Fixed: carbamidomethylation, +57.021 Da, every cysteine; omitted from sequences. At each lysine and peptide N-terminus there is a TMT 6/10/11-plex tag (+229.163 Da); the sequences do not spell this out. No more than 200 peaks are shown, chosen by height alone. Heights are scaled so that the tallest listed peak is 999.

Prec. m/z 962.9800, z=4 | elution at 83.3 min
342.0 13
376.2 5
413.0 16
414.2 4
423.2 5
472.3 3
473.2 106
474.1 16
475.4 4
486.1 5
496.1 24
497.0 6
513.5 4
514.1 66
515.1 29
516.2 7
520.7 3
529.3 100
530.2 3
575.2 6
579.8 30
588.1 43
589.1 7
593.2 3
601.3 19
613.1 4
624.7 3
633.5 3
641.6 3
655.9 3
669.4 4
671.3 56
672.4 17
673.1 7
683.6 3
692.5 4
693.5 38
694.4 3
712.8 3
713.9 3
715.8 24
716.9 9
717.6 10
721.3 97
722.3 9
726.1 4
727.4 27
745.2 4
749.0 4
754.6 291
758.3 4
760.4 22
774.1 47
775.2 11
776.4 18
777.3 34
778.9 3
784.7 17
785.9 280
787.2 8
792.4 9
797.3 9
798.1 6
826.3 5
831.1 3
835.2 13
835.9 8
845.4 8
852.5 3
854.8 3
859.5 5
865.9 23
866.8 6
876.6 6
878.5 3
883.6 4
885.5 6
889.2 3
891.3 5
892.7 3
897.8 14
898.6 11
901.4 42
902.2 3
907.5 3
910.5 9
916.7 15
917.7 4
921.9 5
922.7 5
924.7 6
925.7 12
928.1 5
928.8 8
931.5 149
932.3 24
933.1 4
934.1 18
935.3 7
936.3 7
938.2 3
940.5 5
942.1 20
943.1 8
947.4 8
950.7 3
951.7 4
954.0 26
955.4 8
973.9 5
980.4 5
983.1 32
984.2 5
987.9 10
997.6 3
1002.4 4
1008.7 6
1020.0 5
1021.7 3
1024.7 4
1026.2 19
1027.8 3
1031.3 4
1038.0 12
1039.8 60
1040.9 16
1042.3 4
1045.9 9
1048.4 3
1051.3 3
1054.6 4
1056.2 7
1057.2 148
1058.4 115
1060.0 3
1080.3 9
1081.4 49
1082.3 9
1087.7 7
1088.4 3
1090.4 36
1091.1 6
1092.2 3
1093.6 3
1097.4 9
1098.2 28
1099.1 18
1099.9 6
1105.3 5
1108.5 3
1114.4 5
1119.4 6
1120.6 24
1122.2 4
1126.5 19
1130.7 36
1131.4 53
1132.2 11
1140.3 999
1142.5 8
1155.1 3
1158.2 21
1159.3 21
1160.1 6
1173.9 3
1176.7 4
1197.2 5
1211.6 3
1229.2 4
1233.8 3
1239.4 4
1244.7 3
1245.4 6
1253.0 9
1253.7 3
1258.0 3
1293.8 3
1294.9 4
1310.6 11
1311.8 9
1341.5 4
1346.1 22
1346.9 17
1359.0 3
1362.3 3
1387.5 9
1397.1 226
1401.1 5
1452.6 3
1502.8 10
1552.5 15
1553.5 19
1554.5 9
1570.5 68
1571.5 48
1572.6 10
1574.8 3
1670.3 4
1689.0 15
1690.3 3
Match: SKIEDYFPEYANYTVPEDATPDAGEDPK, probability 0.99
Modifications: only the fixed ones | Chemical formula: C165[13C]12H261N34[15N]3O58 | Bond coverage: 11 of 27 | Protein: Guanine nucleotide-binding protein G(olf) subunit alpha (Gnal, Q8CGK7) | Taxon: Mus musculus | Order not fixed by the main ion series: S1-F7, P8-Y10, N12-Y13, P16-A19, P21-A23, G24-E25, P27-K28
Peak assignments:
m/z 473.2: y2
m/z 474.1: y2 isotope
m/z 529.3: y8++
m/z 579.8: y9++
m/z 588.1: y3
m/z 589.1: y3 isotope
m/z 671.3: b7++
m/z 774.1: y5
m/z 775.2: y5 isotope
m/z 785.9: y13++
m/z 865.9: b10++
m/z 901.4: b11++
m/z 1039.8: b13++
m/z 1057.2: y8
m/z 1058.4: y8 isotope
m/z 1081.4: b14-H2O++
m/z 1090.4: b14++
m/z 1140.3: b15++
m/z 1158.2: y9
m/z 1346.1: b19++
m/z 1397.1: b20++
m/z 1570.5: y13
m/z 1571.5: y13 isotope

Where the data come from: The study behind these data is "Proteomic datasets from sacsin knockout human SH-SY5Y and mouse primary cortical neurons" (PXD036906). The specimen is from Mus musculus. Protease used: trypsin. Fragmentation mode: CID. Low-resolution MS/MS; allow 0.5 m/z on fragment masses.